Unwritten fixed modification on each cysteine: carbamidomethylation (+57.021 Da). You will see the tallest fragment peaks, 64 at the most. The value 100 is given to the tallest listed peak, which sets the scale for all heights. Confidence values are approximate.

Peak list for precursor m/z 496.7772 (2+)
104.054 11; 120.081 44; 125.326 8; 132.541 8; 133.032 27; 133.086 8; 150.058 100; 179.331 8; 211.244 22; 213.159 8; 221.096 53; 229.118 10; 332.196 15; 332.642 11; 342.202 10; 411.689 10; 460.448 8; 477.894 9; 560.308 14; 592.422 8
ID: FALVEVIAM, firm
Monoisotopic mass: 991.5412 Da
Precursor mass error: -1.4 ppm
Protein match: Cytoplasmic FMR1-interacting protein 1 (CYFIP1, Q7L576)
Residues: 449-457
Termini: one end was not made by the enzyme
Stretches of unproven order: F1-L3, V4-E5, V6-I7
Peaks accounted for: 104.054 = Imm-M | 120.081 = Imm-F | 150.058 = y1+ | 213.159 = int. LV | 221.096 = y2+ | 229.118 = int. VE | 332.196 = b3+ | 342.202 = int. LVE | 560.308 = b5+

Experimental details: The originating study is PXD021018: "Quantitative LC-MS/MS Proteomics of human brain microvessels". The sample analysed here came from Homo sapiens. Conditions of this sample: material: brain microvessels; extract: tryptic peptides (FASP). Digested with trypsin. The spectra come from Q Exactive HF, and fragmentation was by HCD.